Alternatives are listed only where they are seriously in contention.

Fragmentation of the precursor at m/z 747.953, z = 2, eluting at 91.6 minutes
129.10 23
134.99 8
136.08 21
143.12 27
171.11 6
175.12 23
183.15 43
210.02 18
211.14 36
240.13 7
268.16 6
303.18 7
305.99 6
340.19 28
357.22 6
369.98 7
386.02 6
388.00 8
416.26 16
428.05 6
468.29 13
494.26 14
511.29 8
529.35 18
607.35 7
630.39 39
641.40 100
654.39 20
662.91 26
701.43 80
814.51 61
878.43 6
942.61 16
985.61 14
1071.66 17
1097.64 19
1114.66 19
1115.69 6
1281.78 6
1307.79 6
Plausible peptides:
* AVPLEK(+43.01)LATLLQR | good, 85%
Monoisotopic mass: 1493.8930 Da | Bond coverage: 11 of 12 | Protein: Protein TRANSPORT INHIBITOR RESPONSE 1 (TIR1, Q570C0) | Residues: 221-233 | Protein's organism: Arabidopsis thaliana | Neutral mass: 1493.891 Da
Fragment annotation: [(143.12, "a2"), (171.11, "b2"), (175.12, "y1"), (183.15, "internal-PL-CO"), (211.14, "internal-PL"), (268.16, "b3"), (303.18, "y2"), (340.19, "internal-PLE"), (416.26, "y3"), (511.29, "internal-PLEK(+43.01)"), (529.35, "y4"), (630.39, "y5"), (654.39, "y11-NH3^2"), (662.91, "y11^2"), (701.43, "y6"), (814.51, "y7"), (985.61, "y8"), (1097.64, "y9-NH3"), (1114.66, "y9")]

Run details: The sample was obtained from Arabidopsis thaliana. The enzyme used for digestion was trypsin. MS/MS acquired on Q Exactive Plus.